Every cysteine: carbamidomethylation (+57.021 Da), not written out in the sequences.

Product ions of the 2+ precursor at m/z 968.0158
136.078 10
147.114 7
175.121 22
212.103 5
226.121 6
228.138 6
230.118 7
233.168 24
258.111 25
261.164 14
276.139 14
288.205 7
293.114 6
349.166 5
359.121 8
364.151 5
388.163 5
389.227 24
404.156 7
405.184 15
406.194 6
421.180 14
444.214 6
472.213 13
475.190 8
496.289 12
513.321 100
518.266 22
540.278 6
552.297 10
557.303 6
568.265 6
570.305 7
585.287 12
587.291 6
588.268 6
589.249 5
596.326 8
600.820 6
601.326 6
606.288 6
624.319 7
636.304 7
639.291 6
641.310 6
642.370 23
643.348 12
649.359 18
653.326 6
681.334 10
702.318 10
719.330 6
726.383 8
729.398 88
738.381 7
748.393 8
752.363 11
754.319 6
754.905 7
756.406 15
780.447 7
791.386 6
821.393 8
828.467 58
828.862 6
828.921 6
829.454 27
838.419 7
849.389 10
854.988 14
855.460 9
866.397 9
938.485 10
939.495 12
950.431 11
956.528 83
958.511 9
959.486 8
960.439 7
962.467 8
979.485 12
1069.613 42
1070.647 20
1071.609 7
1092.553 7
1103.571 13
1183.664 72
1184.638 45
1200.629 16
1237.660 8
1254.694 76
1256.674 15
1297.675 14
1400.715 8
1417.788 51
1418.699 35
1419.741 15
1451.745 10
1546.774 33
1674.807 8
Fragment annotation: 136.078 (imm. Y), 175.121 (y1), 226.121 (internal PQ), 228.138 (internal NL), 230.118 (internal QE-CO), 233.168 (a2), 258.111 (internal QE), 261.164 (b2), 276.139 (internal FQ), 288.205 (y2), 293.114 (internal EY), 389.227 (b3), 405.184 (internal FQE), 421.180 (internal QEY), 444.214 (internal QVSE), 496.289 (y4-NH3), 513.321 (y4), 518.266 (b4), 642.370 (y5), 681.334 (b5), 729.398 (y6), 752.363 (b6), 828.467 (y7), 828.921 (y14-H2O(2+)), 849.389 (b7-NH3), 939.495 (y8-NH3), 956.528 (y8), 959.486 (parent-NH3(2+)), 962.467 (b8-NH3), 979.485 (b8), 1069.613 (y9), 1183.664 (y10), 1237.660 (y11-NH3), 1254.694 (y11), 1400.715 (y12-NH3)
Sequence: LFQEYANLQVSEPQIR
How sure: firm, 99%
Modifications: none
Error: +14.1 ppm
Share of listed intensity explained: 55%
Bonds covered: 13 of 15
Protein match: Protein O-glucosyltransferase 2 (POGLUT2, Q6UW63)
Protein positions: 459-474
Taxon: Homo sapiens

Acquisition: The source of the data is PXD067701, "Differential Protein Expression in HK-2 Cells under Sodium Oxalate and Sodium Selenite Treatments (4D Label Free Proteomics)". organism=Homo sapiens. Conditions of this sample: strain: HK-2; material: cells. Proteins were digested with trypsin. Mass spectrometer: Q Exactive. Fragmentation method: HCD.